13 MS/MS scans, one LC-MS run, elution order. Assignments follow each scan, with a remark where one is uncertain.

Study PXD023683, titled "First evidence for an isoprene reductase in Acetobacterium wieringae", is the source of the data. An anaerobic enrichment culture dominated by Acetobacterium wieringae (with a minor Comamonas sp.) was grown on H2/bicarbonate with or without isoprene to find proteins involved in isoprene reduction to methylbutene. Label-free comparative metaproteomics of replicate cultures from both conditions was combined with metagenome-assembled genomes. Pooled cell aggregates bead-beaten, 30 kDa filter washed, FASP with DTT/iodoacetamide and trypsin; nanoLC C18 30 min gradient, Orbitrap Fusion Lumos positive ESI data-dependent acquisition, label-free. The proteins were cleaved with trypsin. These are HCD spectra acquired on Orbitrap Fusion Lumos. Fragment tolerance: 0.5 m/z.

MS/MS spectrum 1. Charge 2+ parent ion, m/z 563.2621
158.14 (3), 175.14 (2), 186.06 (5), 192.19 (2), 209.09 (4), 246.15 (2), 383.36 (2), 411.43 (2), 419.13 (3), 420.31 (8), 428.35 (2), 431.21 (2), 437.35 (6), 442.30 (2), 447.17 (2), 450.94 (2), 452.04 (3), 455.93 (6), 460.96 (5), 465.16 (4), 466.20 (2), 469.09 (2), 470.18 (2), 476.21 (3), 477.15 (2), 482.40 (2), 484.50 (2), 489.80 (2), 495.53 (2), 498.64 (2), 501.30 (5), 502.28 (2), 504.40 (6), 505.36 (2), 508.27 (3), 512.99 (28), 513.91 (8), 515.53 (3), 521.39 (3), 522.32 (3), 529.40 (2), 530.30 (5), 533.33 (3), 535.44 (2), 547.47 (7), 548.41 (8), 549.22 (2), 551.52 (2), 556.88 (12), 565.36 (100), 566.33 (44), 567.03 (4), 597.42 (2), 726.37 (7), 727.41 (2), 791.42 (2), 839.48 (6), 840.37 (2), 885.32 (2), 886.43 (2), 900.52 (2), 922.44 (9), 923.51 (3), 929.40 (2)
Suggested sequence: no reliable match

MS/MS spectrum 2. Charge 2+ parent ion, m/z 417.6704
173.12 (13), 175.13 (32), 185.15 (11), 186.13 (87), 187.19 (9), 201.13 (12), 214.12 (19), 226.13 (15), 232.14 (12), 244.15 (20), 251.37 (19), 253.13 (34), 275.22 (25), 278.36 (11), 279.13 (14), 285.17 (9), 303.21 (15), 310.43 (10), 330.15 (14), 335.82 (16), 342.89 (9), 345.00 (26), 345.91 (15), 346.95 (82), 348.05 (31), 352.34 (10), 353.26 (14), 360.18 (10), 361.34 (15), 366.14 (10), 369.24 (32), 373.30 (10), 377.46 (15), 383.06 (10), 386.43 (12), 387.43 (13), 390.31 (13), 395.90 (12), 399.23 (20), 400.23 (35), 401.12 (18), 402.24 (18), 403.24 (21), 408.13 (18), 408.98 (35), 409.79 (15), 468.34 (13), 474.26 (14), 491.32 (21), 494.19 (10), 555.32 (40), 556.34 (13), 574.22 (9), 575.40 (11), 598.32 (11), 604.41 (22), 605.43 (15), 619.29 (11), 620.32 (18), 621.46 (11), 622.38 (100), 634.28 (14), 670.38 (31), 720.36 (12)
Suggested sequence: GGDDGGGSGR
Assignment confidence: 60%
Not ruled out: something else (40%)
Peak labels:
173.12 13 none
175.13 32 y1
185.15 11 none
186.13 87 none
187.19 9 none
201.13 12 none
214.12 19 y2-H2O
226.13 15 none
232.14 12 y2
244.15 20 none
251.37 19 none
253.13 34 none
275.22 25 none
278.36 11 none
279.13 14 none
285.17 9 none
303.21 15 none
310.43 10 none
330.15 14 none
335.82 16 none
342.89 9 none
345.00 26 b4
345.91 15 none
346.95 82 none
348.05 31 none
352.34 10 none
353.26 14 none
360.18 10 none
361.34 15 none
366.14 10 none
369.24 32 none
373.30 10 none
377.46 15 none
383.06 10 none
386.43 12 none
387.43 13 none
390.31 13 none
395.90 12 none
399.23 20 none
400.23 35 none
401.12 18 none
402.24 18 b5
403.24 21 none
408.13 18 none
408.98 35 precursor-H2O++
409.79 15 none
468.34 13 none
474.26 14 none
491.32 21 none
494.19 10 none
555.32 40 none
556.34 13 none
574.22 9 none
575.40 11 none
598.32 11 none
604.41 22 none
605.43 15 none
619.29 11 none
620.32 18 none
621.46 11 none
622.38 100 none
634.28 14 none
670.38 31 none
720.36 12 y8

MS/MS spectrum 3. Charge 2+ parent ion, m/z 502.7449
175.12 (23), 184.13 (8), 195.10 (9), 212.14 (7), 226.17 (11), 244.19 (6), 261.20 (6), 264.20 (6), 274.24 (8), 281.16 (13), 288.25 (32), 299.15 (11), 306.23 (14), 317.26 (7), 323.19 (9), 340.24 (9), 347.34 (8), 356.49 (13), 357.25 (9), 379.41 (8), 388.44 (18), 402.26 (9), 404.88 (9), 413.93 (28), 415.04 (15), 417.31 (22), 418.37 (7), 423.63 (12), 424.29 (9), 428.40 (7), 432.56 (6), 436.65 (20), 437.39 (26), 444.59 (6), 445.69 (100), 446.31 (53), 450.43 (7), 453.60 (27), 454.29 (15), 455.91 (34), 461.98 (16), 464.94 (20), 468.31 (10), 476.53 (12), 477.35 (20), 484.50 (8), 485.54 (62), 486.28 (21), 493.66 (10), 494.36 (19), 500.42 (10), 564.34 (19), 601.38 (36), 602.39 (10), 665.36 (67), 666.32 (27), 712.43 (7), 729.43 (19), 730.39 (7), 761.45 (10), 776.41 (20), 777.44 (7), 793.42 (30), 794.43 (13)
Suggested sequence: NPQTM[+15.9949]EIR
Assignment confidence: 99%
Peak labels:
175.12 23 y1
184.13 8 a2
195.10 9 b2-NH3
212.14 7 b2
226.17 11 none
244.19 6 none
261.20 6 none
264.20 6 none
274.24 8 none
281.16 13 none
288.25 32 y2
299.15 11 none
306.23 14 none
317.26 7 none
323.19 9 b3-NH3
340.24 9 b3
347.34 8 none
356.49 13 none
357.25 9 none
379.41 8 none
388.44 18 none
402.26 9 none
404.88 9 none
413.93 28 none
415.04 15 none
417.31 22 y3
418.37 7 y3 iso1
423.63 12 none
424.29 9 none
428.40 7 none
432.56 6 none
436.65 20 none
437.39 26 none
444.59 6 none
445.69 100 y7++
446.31 53 none
450.43 7 none
453.60 27 none
454.29 15 none
455.91 34 none
461.98 16 none
464.94 20 none
468.31 10 none
476.53 12 none
477.35 20 none
484.50 8 none
485.54 62 none
486.28 21 none
493.66 10 none
494.36 19 none
500.42 10 none
564.34 19 y4
601.38 36 none
602.39 10 none
665.36 67 y5
666.32 27 y5 iso1
712.43 7 none
729.43 19 none
730.39 7 none
761.45 10 none
776.41 20 y6-NH3
777.44 7 y6-NH3 iso1
793.42 30 y6
794.43 13 y6 iso1

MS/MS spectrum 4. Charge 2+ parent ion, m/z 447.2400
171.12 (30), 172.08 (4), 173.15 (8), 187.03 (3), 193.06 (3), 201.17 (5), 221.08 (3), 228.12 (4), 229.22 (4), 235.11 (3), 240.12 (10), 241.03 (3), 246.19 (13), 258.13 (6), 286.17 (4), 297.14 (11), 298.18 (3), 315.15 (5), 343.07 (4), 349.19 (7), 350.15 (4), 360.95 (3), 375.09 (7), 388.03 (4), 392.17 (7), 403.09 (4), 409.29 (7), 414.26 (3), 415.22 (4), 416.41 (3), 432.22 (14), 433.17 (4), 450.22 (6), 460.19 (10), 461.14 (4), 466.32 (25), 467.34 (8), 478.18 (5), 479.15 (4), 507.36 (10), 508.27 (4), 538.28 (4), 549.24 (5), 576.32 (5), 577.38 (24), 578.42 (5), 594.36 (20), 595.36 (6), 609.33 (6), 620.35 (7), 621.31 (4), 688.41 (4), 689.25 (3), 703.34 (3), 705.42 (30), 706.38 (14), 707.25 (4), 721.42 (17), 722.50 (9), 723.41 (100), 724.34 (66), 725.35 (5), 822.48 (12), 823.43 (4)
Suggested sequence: AVEQGYVK
Assignment confidence: 99%
Peak labels:
171.12 30 b2
172.08 4 none
173.15 8 none
187.03 3 none
193.06 3 none
201.17 5 none
221.08 3 none
228.12 4 none
229.22 4 y2-NH3
235.11 3 none
240.12 10 none
241.03 3 none
246.19 13 y2
258.13 6 none
286.17 4 none
297.14 11 none
298.18 3 none
315.15 5 none
343.07 4 none
349.19 7 none
350.15 4 none
360.95 3 none
375.09 7 none
388.03 4 none
392.17 7 none
403.09 4 none
409.29 7 y3
414.26 3 none
415.22 4 none
416.41 3 none
432.22 14 none
433.17 4 none
450.22 6 none
460.19 10 none
461.14 4 none
466.32 25 y4
467.34 8 none
478.18 5 none
479.15 4 none
507.36 10 none
508.27 4 none
538.28 4 none
549.24 5 none
576.32 5 none
577.38 24 y5-NH3
578.42 5 y5-NH3 iso1
594.36 20 y5
595.36 6 y5 iso1
609.33 6 none
620.35 7 a6
621.31 4 none
688.41 4 none
689.25 3 none
703.34 3 none
705.42 30 y6-H2O
706.38 14 none
707.25 4 none
721.42 17 none
722.50 9 none
723.41 100 y6
724.34 66 none
725.35 5 none
822.48 12 y7
823.43 4 y7 iso1

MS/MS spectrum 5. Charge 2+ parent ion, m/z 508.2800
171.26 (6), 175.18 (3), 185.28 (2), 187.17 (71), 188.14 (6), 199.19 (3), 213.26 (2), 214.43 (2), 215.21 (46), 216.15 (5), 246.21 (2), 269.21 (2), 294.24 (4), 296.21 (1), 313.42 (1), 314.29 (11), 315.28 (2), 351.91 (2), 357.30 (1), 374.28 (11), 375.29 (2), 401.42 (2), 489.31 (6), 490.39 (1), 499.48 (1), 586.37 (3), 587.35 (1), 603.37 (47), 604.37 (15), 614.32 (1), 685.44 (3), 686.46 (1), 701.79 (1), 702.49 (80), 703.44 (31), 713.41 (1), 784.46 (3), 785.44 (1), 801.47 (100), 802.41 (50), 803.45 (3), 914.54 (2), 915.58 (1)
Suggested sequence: TLVQQAAER
Assignment confidence: 65%
Not ruled out: something else (35%)
Peak labels:
171.26 6 none
175.18 3 y1
185.28 2 none
187.17 71 a2
188.14 6 none
199.19 3 none
213.26 2 none
214.43 2 none
215.21 46 b2
216.15 5 none
246.21 2 none
269.21 2 none
294.24 4 none
296.21 1 none
313.42 1 none
314.29 11 b3
315.28 2 none
351.91 2 none
357.30 1 none
374.28 11 none
375.29 2 y3
401.42 2 none
489.31 6 none
490.39 1 none
499.48 1 none
586.37 3 none
587.35 1 none
603.37 47 none
604.37 15 none
614.32 1 none
685.44 3 y6-NH3
686.46 1 y6-NH3 iso1
701.79 1 none
702.49 80 y6
703.44 31 y6 iso1
713.41 1 none
784.46 3 y7-NH3
785.44 1 y7-NH3 iso1
801.47 100 y7
802.41 50 y7 iso1
803.45 3 none
914.54 2 y8
915.58 1 y8 iso1

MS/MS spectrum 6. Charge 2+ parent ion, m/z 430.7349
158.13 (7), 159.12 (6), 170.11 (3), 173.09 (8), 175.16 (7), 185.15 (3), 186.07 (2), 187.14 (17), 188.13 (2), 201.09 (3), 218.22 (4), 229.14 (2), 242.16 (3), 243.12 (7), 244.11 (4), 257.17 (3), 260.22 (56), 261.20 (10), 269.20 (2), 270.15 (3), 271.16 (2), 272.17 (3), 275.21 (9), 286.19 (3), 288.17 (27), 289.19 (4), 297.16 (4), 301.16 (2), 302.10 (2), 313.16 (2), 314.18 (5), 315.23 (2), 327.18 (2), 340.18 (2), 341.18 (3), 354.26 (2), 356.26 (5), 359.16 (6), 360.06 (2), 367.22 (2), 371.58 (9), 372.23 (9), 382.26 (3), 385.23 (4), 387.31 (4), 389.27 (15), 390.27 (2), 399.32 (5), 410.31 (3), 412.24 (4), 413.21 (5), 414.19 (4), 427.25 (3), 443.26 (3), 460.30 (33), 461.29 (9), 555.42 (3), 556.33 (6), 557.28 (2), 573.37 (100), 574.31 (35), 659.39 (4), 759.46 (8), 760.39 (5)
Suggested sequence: TWLANGAK
Assignment confidence: 90%
Peak labels:
158.13 7 none
159.12 6 none
170.11 3 none
173.09 8 none
175.16 7 none
185.15 3 none
186.07 2 none
187.14 17 none
188.13 2 none
201.09 3 none
218.22 4 y2
229.14 2 none
242.16 3 none
243.12 7 none
244.11 4 none
257.17 3 y3-H2O
260.22 56 a2
261.20 10 none
269.20 2 none
270.15 3 b2-H2O
271.16 2 none
272.17 3 none
275.21 9 y3
286.19 3 none
288.17 27 b2
289.19 4 none
297.16 4 none
301.16 2 none
302.10 2 none
313.16 2 none
314.18 5 none
315.23 2 none
327.18 2 none
340.18 2 none
341.18 3 none
354.26 2 none
356.26 5 none
359.16 6 none
360.06 2 none
367.22 2 none
371.58 9 none
372.23 9 y4-NH3
382.26 3 none
385.23 4 none
387.31 4 none
389.27 15 y4
390.27 2 y4 iso1
399.32 5 none
410.31 3 none
412.24 4 none
413.21 5 none
414.19 4 none
427.25 3 none
443.26 3 y5-NH3
460.30 33 y5
461.29 9 y5 iso1
555.42 3 none
556.33 6 y6-NH3
557.28 2 y6-NH3 iso1
573.37 100 y6
574.31 35 y6 iso1
659.39 4 none
759.46 8 y7
760.39 5 y7 iso1

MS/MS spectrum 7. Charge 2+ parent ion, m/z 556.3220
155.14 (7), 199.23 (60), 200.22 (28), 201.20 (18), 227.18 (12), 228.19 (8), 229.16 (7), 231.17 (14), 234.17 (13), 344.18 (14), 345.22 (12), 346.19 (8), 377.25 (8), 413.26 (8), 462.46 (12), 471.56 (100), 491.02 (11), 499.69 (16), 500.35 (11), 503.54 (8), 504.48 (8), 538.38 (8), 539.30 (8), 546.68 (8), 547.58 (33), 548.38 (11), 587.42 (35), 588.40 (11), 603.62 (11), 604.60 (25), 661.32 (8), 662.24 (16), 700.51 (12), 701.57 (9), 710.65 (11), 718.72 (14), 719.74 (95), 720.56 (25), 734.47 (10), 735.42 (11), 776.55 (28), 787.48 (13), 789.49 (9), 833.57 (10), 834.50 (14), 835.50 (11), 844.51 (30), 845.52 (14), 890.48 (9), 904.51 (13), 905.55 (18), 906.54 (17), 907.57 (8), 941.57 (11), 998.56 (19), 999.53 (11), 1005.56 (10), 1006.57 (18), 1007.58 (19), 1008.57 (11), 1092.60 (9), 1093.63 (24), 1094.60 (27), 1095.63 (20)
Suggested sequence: IGPGSLPITEK
Assignment confidence: 95%
Peak labels:
155.14 7 none
199.23 60 none
200.22 28 none
201.20 18 none
227.18 12 none
228.19 8 none
229.16 7 none
231.17 14 none
234.17 13 none
344.18 14 none
345.22 12 none
346.19 8 none
377.25 8 y3
413.26 8 none
462.46 12 none
471.56 100 y9++
491.02 11 none
499.69 16 none
500.35 11 none
503.54 8 none
504.48 8 none
538.38 8 none
539.30 8 none
546.68 8 none
547.58 33 precursor-H2O++
548.38 11 none
587.42 35 y5
588.40 11 y5 iso1
603.62 11 none
604.60 25 none
661.32 8 none
662.24 16 none
700.51 12 y6
701.57 9 none
710.65 11 none
718.72 14 none
719.74 95 none
720.56 25 none
734.47 10 none
735.42 11 b8
776.55 28 none
787.48 13 y7
789.49 9 none
833.57 10 none
834.50 14 none
835.50 11 none
844.51 30 y8
845.52 14 y8 iso1
890.48 9 none
904.51 13 none
905.55 18 none
906.54 17 none
907.57 8 none
941.57 11 y9
998.56 19 y10
999.53 11 y10 iso1
1005.56 10 none
1006.57 18 none
1007.58 19 none
1008.57 11 none
1092.60 9 none
1093.63 24 none
1094.60 27 none
1095.63 20 none

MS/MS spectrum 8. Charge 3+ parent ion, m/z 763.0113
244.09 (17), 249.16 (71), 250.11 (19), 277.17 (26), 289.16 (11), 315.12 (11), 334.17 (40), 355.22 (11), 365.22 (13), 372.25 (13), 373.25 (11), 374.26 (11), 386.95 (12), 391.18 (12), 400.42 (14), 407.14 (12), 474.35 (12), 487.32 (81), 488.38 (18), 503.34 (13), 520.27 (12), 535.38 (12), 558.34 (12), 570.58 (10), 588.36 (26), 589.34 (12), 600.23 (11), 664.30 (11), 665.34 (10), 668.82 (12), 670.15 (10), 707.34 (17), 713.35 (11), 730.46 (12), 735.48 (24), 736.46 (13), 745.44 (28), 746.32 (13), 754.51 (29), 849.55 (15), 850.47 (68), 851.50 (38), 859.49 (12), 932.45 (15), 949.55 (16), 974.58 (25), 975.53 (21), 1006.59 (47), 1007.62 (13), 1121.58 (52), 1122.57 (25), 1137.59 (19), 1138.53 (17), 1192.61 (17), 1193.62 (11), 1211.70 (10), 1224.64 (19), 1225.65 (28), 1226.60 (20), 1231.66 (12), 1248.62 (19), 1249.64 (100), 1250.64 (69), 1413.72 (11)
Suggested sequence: QFDPSATANMSYDEQQDVLK
Assignment confidence: 99%
Peak labels:
244.09 17 none
249.16 71 none
250.11 19 none
277.17 26 none
289.16 11 none
315.12 11 none
334.17 40 none
355.22 11 none
365.22 13 none
372.25 13 none
373.25 11 none
374.26 11 none
386.95 12 none
391.18 12 b3
400.42 14 none
407.14 12 none
474.35 12 y4
487.32 81 none
488.38 18 none
503.34 13 none
520.27 12 none
535.38 12 none
558.34 12 b5-NH3
570.58 10 none
588.36 26 none
589.34 12 none
600.23 11 none
664.30 11 none
665.34 10 none
668.82 12 none
670.15 10 none
707.34 17 none
713.35 11 y6-NH3
730.46 12 y6
735.48 24 y12++
736.46 13 none
745.44 28 none
746.32 13 none
754.51 29 none
849.55 15 none
850.47 68 none
851.50 38 none
859.49 12 y7
932.45 15 b9
949.55 16 none
974.58 25 y8
975.53 21 none
1006.59 47 y18++
1007.62 13 none
1121.58 52 none
1122.57 25 none
1137.59 19 y9
1138.53 17 y9 iso1
1192.61 17 none
1193.62 11 none
1211.70 10 none
1224.64 19 y10
1225.65 28 none
1226.60 20 none
1231.66 12 none
1248.62 19 none
1249.64 100 none
1250.64 69 none
1413.72 11 none

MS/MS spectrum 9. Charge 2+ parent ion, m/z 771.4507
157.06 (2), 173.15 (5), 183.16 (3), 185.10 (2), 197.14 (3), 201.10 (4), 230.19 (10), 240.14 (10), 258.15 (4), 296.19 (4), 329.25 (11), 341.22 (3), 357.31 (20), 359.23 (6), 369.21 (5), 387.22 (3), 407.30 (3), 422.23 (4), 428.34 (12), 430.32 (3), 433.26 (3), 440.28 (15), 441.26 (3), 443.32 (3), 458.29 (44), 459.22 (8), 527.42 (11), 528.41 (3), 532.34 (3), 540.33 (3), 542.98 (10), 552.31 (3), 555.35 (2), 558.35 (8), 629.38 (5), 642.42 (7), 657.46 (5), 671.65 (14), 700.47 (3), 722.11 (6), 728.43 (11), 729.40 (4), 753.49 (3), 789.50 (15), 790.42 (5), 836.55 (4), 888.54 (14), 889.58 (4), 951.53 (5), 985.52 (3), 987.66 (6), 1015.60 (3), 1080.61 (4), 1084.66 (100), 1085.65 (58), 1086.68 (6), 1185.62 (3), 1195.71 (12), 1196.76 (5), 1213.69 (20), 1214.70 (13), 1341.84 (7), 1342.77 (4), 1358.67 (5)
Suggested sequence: VTKEPVVFDVAPLK
Assignment confidence: 50%
Not ruled out: VTKEPVVFDVAPIK (50%)
I/L variants: identical fragment masses.
Peak labels (first sequence):
157.06 2 none
173.15 5 a2
183.16 3 b2-H2O
185.10 2 none
197.14 3 none
201.10 4 b2
230.19 10 none
240.14 10 none
258.15 4 none
296.19 4 none
329.25 11 b3
341.22 3 none
357.31 20 y3
359.23 6 none
369.21 5 none
387.22 3 none
407.30 3 none
422.23 4 none
428.34 12 y4
430.32 3 a4
433.26 3 none
440.28 15 b4-H2O
441.26 3 none
443.32 3 none
458.29 44 b4
459.22 8 b4 iso1
527.42 11 y5
528.41 3 y5 iso1
532.34 3 none
540.33 3 none
542.98 10 y10++
552.31 3 none
555.35 2 b5
558.35 8 none
629.38 5 none
642.42 7 y6
657.46 5 none
671.65 14 y12++
700.47 3 none
722.11 6 y13++
728.43 11 none
729.40 4 none
753.49 3 b7
789.50 15 y7
790.42 5 y7 iso1
836.55 4 none
888.54 14 y8
889.58 4 y8 iso1
951.53 5 none
985.52 3 none
987.66 6 y9
1015.60 3 b9
1080.61 4 none
1084.66 100 y10
1085.65 58 y10 iso1
1086.68 6 none
1185.62 3 b11
1195.71 12 y11-H2O
1196.76 5 none
1213.69 20 y11
1214.70 13 y11 iso1
1341.84 7 y12
1342.77 4 y12 iso1
1358.67 5 none

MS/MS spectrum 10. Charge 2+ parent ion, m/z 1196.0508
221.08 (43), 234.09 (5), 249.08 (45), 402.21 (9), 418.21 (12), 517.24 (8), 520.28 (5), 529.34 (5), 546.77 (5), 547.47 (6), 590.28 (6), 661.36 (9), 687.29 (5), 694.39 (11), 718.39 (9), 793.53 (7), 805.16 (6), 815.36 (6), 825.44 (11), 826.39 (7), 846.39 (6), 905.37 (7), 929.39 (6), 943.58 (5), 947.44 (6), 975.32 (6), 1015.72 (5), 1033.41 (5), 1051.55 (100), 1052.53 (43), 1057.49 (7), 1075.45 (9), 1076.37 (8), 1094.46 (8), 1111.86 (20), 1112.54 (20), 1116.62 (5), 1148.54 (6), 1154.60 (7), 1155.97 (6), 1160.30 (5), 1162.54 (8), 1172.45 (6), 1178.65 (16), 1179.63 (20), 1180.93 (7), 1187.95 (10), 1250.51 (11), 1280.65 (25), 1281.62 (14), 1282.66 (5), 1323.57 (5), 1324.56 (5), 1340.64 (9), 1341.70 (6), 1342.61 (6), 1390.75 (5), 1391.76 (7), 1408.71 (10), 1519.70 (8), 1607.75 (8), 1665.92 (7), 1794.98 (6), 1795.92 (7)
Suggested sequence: no confident match

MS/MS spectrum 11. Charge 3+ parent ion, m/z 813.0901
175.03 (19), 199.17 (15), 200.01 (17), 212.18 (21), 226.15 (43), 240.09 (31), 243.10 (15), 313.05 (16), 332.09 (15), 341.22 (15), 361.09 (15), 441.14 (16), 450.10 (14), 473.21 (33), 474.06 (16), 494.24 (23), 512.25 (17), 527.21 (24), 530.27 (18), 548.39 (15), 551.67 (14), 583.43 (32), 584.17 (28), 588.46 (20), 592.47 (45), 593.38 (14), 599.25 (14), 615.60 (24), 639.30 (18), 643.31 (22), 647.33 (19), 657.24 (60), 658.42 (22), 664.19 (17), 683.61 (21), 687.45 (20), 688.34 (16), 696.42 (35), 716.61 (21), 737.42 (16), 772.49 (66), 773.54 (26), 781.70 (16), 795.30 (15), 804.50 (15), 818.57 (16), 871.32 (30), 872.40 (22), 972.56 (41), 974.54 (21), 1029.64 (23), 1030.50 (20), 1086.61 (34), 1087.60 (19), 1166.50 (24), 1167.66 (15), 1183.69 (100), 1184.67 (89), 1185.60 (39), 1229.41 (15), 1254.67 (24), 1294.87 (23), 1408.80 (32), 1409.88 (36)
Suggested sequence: ASVEPTTTELPQPNTVDAILNAR
Assignment confidence: 90%
Peak labels:
175.03 19 y1
199.17 15 none
200.01 17 none
212.18 21 none
226.15 43 none
240.09 31 b3-H2O
243.10 15 none
313.05 16 none
332.09 15 none
341.22 15 none
361.09 15 none
441.14 16 none
450.10 14 none
473.21 33 y4
474.06 16 none
494.24 23 none
512.25 17 none
527.21 24 none
530.27 18 none
548.39 15 none
551.67 14 none
583.43 32 none
584.17 28 none
588.46 20 none
592.47 45 y11++
593.38 14 none
599.25 14 none
615.60 24 none
639.30 18 none
643.31 22 none
647.33 19 y12-H2O++
657.24 60 y6
658.42 22 y6 iso1
664.19 17 none
683.61 21 none
687.45 20 none
688.34 16 none
696.42 35 none
716.61 21 none
737.42 16 none
772.49 66 y7
773.54 26 y7 iso1
781.70 16 none
795.30 15 none
804.50 15 none
818.57 16 none
871.32 30 none
872.40 22 none
972.56 41 y9
974.54 21 none
1029.64 23 b10
1030.50 20 none
1086.61 34 y10
1087.60 19 y10 iso1
1166.50 24 none
1167.66 15 none
1183.69 100 y11 or y22++
1184.67 89 none
1185.60 39 none
1229.41 15 none
1254.67 24 b12
1294.87 23 none
1408.80 32 y13
1409.88 36 none

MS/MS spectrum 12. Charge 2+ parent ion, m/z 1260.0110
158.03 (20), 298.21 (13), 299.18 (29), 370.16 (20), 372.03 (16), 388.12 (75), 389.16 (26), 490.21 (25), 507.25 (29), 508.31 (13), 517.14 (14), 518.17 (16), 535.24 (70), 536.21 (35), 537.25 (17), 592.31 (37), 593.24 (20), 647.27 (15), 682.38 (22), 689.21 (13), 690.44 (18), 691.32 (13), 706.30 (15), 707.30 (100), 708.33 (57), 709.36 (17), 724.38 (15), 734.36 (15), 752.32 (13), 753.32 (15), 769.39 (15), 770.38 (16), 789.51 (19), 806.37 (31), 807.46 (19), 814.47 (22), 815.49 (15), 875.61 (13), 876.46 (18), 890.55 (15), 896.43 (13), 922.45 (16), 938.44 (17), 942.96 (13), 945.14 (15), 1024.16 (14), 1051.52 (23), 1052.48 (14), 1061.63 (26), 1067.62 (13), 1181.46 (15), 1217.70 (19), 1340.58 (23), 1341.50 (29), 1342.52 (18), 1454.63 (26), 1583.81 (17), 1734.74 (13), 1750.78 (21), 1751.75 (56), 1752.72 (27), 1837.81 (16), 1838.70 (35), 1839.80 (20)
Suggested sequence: none found

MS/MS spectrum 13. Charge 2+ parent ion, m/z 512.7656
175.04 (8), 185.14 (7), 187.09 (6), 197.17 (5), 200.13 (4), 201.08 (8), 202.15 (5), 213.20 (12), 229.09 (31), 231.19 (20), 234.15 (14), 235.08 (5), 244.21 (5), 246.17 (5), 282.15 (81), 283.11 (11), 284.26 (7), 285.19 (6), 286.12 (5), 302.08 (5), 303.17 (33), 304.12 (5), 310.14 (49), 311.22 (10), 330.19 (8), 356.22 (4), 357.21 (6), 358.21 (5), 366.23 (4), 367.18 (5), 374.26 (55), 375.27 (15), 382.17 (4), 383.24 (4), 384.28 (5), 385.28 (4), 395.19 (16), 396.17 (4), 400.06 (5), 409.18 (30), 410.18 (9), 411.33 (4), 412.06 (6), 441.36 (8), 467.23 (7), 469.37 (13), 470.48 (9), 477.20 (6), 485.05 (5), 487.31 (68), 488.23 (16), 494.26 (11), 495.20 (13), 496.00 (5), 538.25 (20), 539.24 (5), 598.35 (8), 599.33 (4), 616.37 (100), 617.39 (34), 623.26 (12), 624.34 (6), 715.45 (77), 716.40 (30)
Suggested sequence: RDHELAQR
Assignment confidence: 55%
Not ruled out: something else (45%)
Peak labels:
175.04 8 y1
185.14 7 none
187.09 6 none
197.17 5 none
200.13 4 none
201.08 8 none
202.15 5 none
213.20 12 none
229.09 31 none
231.19 20 none
234.15 14 none
235.08 5 none
244.21 5 none
246.17 5 none
282.15 81 none
283.11 11 none
284.26 7 none
285.19 6 none
286.12 5 none
302.08 5 none
303.17 33 y2
304.12 5 none
310.14 49 none
311.22 10 none
330.19 8 none
356.22 4 y3-H2O
357.21 6 y3-NH3
358.21 5 none
366.23 4 none
367.18 5 none
374.26 55 y3
375.27 15 y3 iso1
382.17 4 none
383.24 4 none
384.28 5 none
385.28 4 none
395.19 16 none
396.17 4 none
400.06 5 none
409.18 30 b3
410.18 9 b3 iso1
411.33 4 none
412.06 6 none
441.36 8 none
467.23 7 none
469.37 13 none
470.48 9 none
477.20 6 none
485.05 5 none
487.31 68 y4
488.23 16 y4 iso1
494.26 11 none
495.20 13 none
496.00 5 none
538.25 20 b4
539.24 5 b4 iso1
598.35 8 y5-H2O
599.33 4 none
616.37 100 y5
617.39 34 y5 iso1
623.26 12 none
624.34 6 none
715.45 77 none
716.40 30 none